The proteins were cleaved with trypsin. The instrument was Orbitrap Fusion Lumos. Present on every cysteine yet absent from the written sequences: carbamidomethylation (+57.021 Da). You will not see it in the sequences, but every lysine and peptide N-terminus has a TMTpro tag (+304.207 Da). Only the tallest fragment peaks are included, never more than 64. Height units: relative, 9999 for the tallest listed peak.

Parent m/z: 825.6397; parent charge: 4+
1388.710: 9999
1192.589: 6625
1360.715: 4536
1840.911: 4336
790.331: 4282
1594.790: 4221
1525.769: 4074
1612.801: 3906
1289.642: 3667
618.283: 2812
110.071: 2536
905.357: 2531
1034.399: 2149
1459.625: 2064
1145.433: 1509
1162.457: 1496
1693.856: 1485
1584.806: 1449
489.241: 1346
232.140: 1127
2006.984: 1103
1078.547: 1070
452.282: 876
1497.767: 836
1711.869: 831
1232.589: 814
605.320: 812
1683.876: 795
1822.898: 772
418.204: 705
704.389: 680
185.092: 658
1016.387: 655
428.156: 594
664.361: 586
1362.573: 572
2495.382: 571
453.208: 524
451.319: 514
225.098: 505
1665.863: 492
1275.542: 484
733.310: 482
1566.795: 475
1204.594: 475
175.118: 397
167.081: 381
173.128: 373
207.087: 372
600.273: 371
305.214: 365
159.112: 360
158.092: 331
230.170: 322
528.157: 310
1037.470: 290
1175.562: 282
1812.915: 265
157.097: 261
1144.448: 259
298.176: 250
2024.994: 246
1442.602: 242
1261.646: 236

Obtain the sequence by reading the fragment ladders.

Charge 4+ and m/z 825.6397 put the neutral mass of the precursor at 3298.530 Da.

From the C-terminus, the y series, with water plus one proton (19.018) as its origin:
y1 175.118: +156.100 = R
y2 232.140: +57.022 = G
y? 418.204: +186.064 = possibly W, or A + D, or E + G (order not shown)
y? 489.241: +71.037 = A
y? 618.283: +129.042 = E
y? 733.310: +115.027 = D
y? 790.331: +57.021 = G
y? 905.357: +115.026 = a mass that would fit D
y? 1034.399: +129.042 = E
y? 1162.457: +128.058 = Q
y? 1275.542: +113.085 = L/I
y? 1362.573: +87.031 = S
y? 1459.625: +97.052 = P
Spacing between the final y ion and MH+: 1839.91 = residues left unassigned

b ions: N-terminus first, starting mass one proton (1.007):
b1 452.282: +451.275 = F with the terminal +304.21
b3 664.361: +212.079 = possibly D + P (order not shown)
b? 1078.547: +414.186 = residues left unassigned
b? 1192.589: +114.042 = N
b? 1289.642: +97.053 = P
b? 1388.710: +99.068 = V
b? 1525.769: +137.059 = H
b? 1612.801: +87.032 = S
b? 1711.869: +99.068 = V
b? 1840.911: +129.042 = E
b? 2024.994: +184.083 = possibly P + S (order not shown)

These singly charged ions give only part of the sequence: F[212.079][414.186]NPVHSVEPSLQE[115.026]GDEA[186.064]GR. Any L could be I.

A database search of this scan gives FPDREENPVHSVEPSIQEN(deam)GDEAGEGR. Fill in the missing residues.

PD accounts for the 212.079 gap (calc. 212.080).
REE accounts for the 414.186 gap (calc. 414.186).
N(deam) accounts for the 115.026 gap (calc. 115.027).
GE accounts for the 186.064 gap (calc. 186.064).
Whole peptide: calculated 3298.530 Da, measured 3298.530.

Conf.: 99%
Assignments:
  110.071 immonium H
  157.097 PS-28 internal
  158.092 y1-17
  167.081 PS-18 internal
  175.118 y1
  185.092 PS internal
  207.087 HS-18 internal
  225.098 HS internal
  232.140 y2
  298.176 PSI internal
  305.214 intact tag
  418.204 y4
  452.282 b1
  453.208 HSVE internal
  489.241 y5
  600.273 y6-18
  618.283 y6
  664.361 b3
  733.310 y7
  790.331 y8
  905.357 y9
  1016.387 y10-18
  1034.399 y10
  1078.547 b6
  1144.448 y11-18
  1145.433 y11-17
  1162.457 y11
  1175.562 b7-17
  1192.589 b7
  1261.646 a8
  1275.542 y12
  1289.642 b8
  1360.715 a9
  1362.573 y13
  1388.710 b9
  1442.602 y14-17
  1459.625 y14
  1497.767 a10
  1525.769 b10
  1584.806 a11
  1594.790 b11-18
  1612.801 b11
  1683.876 a12
  1693.856 b12-18
  1711.869 b12
  1812.915 a13
  1822.898 b13-18
  1840.911 b13
  2006.984 b15-18
  2024.994 b15